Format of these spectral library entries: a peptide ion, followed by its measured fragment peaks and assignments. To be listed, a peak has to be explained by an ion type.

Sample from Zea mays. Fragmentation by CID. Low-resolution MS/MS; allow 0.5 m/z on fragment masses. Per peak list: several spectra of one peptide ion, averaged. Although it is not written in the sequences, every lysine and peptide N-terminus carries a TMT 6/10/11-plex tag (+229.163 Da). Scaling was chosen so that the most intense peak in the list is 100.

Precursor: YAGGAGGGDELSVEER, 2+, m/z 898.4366
304.19, 16% y2
365.26, 10% a1
393.41, 28% b1
436.26, 9% a2
464.22, 29% b2
521.49, 11% b3
578.47, 26% b4
601.29, 7% y5-H2O
619.36, 10% y5
621.42, 11% a5
649.48, 20% b5
650.39, 7% b5 13C
706.49, 12% b6
732.45, 29% y6
733.60, 9% y6 13C
763.43, 7% b7
820.23, 12% b8
843.50, 19% y7-H2O
861.48, 100% y7
862.50, 29% y7 13C
935.46, 67% b9
936.47, 20% b9 13C
1033.57, 7% y9
1064.58, 20% b10
1065.55, 6% b10 13C
1147.49, 24% y11
1148.46, 6% y11 13C
1149.66, 9% a11
1177.49, 14% b11
1218.62, 15% y12
1264.83, 6% b12
1275.63, 12% y13
1332.70, 29% y14
1333.60, 13% y14 13C
1403.69, 43% y15
1404.74, 18% y15 13C
1492.68, 27% b14
1493.63, 11% b14 13C
1621.76, 21% b15
1622.75, 6% b15 13C
How sure: 99%

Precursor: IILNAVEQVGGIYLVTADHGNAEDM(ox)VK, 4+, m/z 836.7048
376.34, 35% y1
433.67, 51% y5++
475.49, 28% y2
680.79, 48% y10++
716.60, 47% y11++
754.69, 25% b5
800.46, 25% b13++
873.34, 21% y14++
906.71, 25% b15++
954.78, 46% y15++
965.62, 20% b7-NH3
1010.88, 74% y16++
1039.80, 25% y17++
1068.29, 100% y18++
1118.62, 37% b19++
1239.72, 39% b22++
1514.75, 14% y12-H2O
How sure: 99%

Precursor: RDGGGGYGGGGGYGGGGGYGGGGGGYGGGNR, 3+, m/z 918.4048
403.26, 12% y4
460.36, 14% y5
501.32, 22% b2
560.91, 12% b11++
589.47, 15% b12++
671.03, 22% b13++
680.30, 12% y7
699.51, 22% b14++
728.12, 16% b15++
737.34, 18% y8
756.69, 28% b16++
784.79, 28% b17++
794.38, 18% y9
813.45, 60% b18++
851.30, 32% y10
852.45, 12% y10 13C
874.62, 10% y22++
892.39, 10% b7
952.19, 26% b21++
965.47, 100% y12
966.38, 53% y12 13C
980.53, 15% b22++
1009.21, 14% b23++
1037.73, 14% b24++
1128.47, 35% y13
1147.71, 14% b26++
1177.51, 13% b12
1185.53, 18% y14
1204.71, 10% b28++
1242.54, 18% y15
1290.39, 28% b30++
1299.75, 49% y16
1300.62, 26% y16 13C
1413.54, 27% y18
1414.55, 23% y18 13C
How sure: 99%